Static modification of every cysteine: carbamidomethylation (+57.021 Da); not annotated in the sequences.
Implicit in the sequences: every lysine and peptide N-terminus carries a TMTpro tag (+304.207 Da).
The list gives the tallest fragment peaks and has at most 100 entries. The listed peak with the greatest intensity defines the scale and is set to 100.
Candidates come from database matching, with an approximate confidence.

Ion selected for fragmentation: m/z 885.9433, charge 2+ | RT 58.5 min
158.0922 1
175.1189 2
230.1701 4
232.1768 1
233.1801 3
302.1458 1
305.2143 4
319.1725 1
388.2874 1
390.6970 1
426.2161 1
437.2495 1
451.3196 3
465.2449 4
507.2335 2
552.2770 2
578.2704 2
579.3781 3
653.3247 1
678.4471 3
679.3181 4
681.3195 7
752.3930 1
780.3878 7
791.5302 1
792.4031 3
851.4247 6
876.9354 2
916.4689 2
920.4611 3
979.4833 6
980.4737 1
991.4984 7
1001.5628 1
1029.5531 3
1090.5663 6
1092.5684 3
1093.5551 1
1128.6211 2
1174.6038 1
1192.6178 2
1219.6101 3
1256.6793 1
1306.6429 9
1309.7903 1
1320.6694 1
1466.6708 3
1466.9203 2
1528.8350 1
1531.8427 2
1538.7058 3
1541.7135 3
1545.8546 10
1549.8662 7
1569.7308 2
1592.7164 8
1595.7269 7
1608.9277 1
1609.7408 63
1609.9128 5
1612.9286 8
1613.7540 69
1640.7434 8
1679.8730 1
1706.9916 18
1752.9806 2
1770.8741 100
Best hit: CSEVAQLTAGMSGR, almost certain, 99%
Precursor mass error: -0.3 ppm; Intensity explained: 42%; Bond coverage: 11 of 13; From protein: ATPase family AAA domain-containing protein 3A (Atad3a, Q3KRE0); Taxon: Rattus norvegicus
Peak assignments:
- y1-NH3, 158.0922
- y1, 175.1189
- y3-NH3, 302.1458
- tag ion, 305.2143
- y3, 319.1725
- a1, 437.2495
- b1, 465.2449
- y5, 507.2335
- b2, 552.2770
- y6, 578.2704
- a3, 653.3247
- y7, 679.3181
- b3, 681.3195
- a4, 752.3930
- b4, 780.3878
- y8, 792.4031
- b5, 851.4247
- p-H2O++, 876.9354
- y9, 920.4611
- b6, 979.4833
- y10, 991.4984
- y11, 1090.5663
- b7, 1092.5684
- y12, 1219.6101
- y13, 1306.6429
- p, 1770.8741

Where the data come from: The sample is from Rattus norvegicus. Sample details: material: hippocampus; time: aged (70 weeks old at start); tmt mix: ethanol gavage and water gavage rats; fraction: 24. Protease for the digest: trypsin. Which instrument? Q Exactive HF.